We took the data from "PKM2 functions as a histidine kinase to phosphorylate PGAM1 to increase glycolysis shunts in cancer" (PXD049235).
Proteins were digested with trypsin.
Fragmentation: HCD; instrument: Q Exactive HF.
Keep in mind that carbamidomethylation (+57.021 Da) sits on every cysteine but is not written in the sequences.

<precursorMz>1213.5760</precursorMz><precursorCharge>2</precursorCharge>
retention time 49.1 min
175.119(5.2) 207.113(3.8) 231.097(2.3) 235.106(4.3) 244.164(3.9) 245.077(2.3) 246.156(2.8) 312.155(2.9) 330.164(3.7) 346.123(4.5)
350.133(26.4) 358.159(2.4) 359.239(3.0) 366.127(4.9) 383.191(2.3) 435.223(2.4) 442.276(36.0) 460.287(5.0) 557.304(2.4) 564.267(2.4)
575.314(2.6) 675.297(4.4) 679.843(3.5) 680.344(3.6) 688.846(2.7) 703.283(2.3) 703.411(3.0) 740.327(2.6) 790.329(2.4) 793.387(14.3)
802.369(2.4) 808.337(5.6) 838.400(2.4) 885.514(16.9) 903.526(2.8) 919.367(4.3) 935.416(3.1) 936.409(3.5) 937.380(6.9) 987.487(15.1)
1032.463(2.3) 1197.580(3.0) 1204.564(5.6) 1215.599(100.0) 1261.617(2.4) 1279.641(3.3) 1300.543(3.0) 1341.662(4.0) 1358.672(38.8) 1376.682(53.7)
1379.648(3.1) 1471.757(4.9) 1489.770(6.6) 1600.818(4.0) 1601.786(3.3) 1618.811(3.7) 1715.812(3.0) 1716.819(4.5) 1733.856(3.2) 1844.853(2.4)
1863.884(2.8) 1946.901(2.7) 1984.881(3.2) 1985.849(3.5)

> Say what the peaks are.
175.119  y1
207.113  a2
231.097  int(TE)
235.106  b2
245.077  int(ED)
246.156  y2
312.155  int(DLT-H2O)
330.164  int(DLT)
346.123  int(TED)
350.133  b3
358.159  int(DQ[Deamidated]L)
359.239  y3
442.276  y4-H2O
460.287  y4
557.304  y5-H2O
564.267  b5
575.314  y5
675.297  b6-H2O
679.843  y12-H2O(2+)
680.344  y12-H2O(2+)+i
688.846  y12(2+)
703.411  y6
790.329  b7-H2O
808.337  b7
885.514  y8-H2O
903.526  y8
919.367  b8-H2O
937.380  b8
1032.463  b9-H2O
1204.564  parent-H2O(2+)
1261.617  y11-H2O
1279.641  y11
1358.672  y12-H2O
1376.682  y12
1471.757  y13-H2O
1489.770  y13
1600.818  y14-H2O
1601.786  y14-NH3
1618.811  y14
1715.812  y15-H2O
1716.819  y15-NH3
1733.856  y15
1844.853  y16-H2O
1946.901  y17-NH3

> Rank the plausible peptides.
YADLTEDQ[Deamidated]LPSCESLKDTIAR - 99%

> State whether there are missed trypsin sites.
The number of missed sites is 1: after K16.

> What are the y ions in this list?
y1, y2, y3, y4, y5, y6, y8, y11, y12, y13, y14 and y15.

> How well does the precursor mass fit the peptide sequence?
The expected m/z is 1213.5732, making the error +2.3 ppm.

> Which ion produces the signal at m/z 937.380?
Peak at m/z 937.380, assigned b8: the first 8 residues (YADLTEDQ), charge 1+.